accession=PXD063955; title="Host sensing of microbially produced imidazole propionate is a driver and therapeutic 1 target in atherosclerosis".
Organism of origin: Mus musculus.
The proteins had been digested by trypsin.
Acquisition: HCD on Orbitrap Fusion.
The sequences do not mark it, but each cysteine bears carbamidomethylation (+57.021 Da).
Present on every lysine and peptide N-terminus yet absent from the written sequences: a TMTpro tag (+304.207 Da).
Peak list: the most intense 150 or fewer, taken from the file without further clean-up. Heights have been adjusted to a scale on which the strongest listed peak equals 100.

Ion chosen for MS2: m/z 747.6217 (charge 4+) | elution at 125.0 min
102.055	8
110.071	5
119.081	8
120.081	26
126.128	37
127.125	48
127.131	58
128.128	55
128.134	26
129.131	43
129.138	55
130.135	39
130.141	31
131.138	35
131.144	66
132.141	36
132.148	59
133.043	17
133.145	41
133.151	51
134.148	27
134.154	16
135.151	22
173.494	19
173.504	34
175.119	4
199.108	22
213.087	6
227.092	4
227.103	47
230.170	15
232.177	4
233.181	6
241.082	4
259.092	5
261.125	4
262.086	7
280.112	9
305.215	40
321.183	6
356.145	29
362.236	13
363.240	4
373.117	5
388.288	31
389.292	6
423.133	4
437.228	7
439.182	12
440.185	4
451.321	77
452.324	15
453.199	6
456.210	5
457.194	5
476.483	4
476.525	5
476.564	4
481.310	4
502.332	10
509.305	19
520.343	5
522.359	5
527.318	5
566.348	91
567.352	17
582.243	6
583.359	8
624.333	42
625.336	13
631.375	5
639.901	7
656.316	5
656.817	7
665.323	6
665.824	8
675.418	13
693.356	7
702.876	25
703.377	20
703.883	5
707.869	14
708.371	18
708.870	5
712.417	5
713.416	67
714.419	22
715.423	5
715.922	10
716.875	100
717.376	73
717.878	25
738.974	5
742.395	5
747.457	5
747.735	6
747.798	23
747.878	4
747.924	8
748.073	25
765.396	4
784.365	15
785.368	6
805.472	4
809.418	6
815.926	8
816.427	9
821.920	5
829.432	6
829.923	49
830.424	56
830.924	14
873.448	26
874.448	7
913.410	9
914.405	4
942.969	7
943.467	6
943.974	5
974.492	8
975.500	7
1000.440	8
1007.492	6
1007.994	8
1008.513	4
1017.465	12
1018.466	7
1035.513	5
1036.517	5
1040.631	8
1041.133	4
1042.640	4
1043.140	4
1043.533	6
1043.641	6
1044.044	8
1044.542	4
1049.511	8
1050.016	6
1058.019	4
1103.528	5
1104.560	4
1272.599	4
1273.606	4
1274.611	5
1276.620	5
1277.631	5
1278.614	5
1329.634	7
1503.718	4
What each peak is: 451.321 [y1 +K]; 566.348 [y2 +D]; 713.416 [y3 +F]; 873.448 [y4 +C]; 437.228 [y4 2+]; 974.492 [y5 +T]; 1103.528 [y6 +E]; 1329.634 [y8 +PE]; 665.323 [y8 2+]; 362.236 [b1 +G]; 509.305 [b2 +F]; 624.333 [b3 +N[+0.9840]]; 784.365 [b4 +C]; 913.410 [b5 +E]; 1000.440 [b6 +S]; 716.875 [b7 2+ +K]; 765.396 [b8 2+ +P]; 829.923 [b9 2+ +E]; 942.969 [b11 2+ +PE]; 1007.492 [b12 2+ +E]; 1058.019 [b13 2+ +T]; 656.316 [y8-H2O 2+]; 707.869 [b7-H2O 2+]; 1049.511 [b13-NH3 2+]; 481.310 [a2]; 199.108 [int PE-CO]; 227.103 [int PE]; 241.082 [int EE-H2O]; 259.092 [int EE]; 262.086 [int TC]; 356.145 [int EPE]; 423.133 [int FN[+0.9840]C]; 453.199 [int PEPE]; 457.194 [int PEET]; 502.332 [int SK-H2O]; 520.343 [int SK]; 582.243 [int PEPEE]; 809.418 [int CESK]; 102.055 [imm(E)]; 120.081 [imm(F)]; 133.043 [imm(C(cam))]; 305.215 [whole tag]; 126.128 [tag reporter]; 127.125 [tag reporter]; 127.131 [tag reporter]; 128.128 [tag reporter]; 128.134 [tag reporter]; 129.131 [tag reporter]; 129.138 [tag reporter]; 130.135 [tag reporter]; 130.141 [tag reporter]; 131.138 [tag reporter]; 131.144 [tag reporter]; 132.141 [tag reporter]; 132.148 [tag reporter]; 133.145 [tag reporter]; 133.151 [tag reporter]; 134.148 [tag reporter]; 134.154 [tag reporter]; 135.151 [tag reporter]; 363.240 [b1 iso1]; 452.324 [y1 iso1]; 567.352 [y2 iso1]; 625.336 [b3 iso1]; 656.817 [y8-H2O 2+ iso1]; 665.824 [y8 2+ iso1]; 708.371 [b7-H2O 2+ iso1]; 708.870 [b7-H2O 2+ iso2]; 714.419 [y3 iso1]; 715.423 [y3 iso2]; 717.376 [b7 2+ iso1]; 717.878 [b7 2+ iso2]; 785.368 [b4 iso1]; 830.424 [b9 2+ iso1]; 830.924 [b9 2+ iso2]; 874.448 [y4 iso1]; 943.467 [b11 2+ iso1]; 943.974 [b11 2+ iso2]; 975.500 [y5 iso1]; 1007.994 [b12 2+ iso1]; 1050.016 [b13-NH3 2+ iso1]
Candidate peptides:
* GFN[+0.9840]CESKPEPEETCFDK, confident
Mods: deamidation on N3; Chemical formula: C111[13C]21H202N24[15N]6O43S2; Mass error: +2.2 ppm; Explained intensity: 78%; Protein: Fibronectin (Fn1, P11276); Protein's organism: Mus musculus; Order taken from the database: P10-E11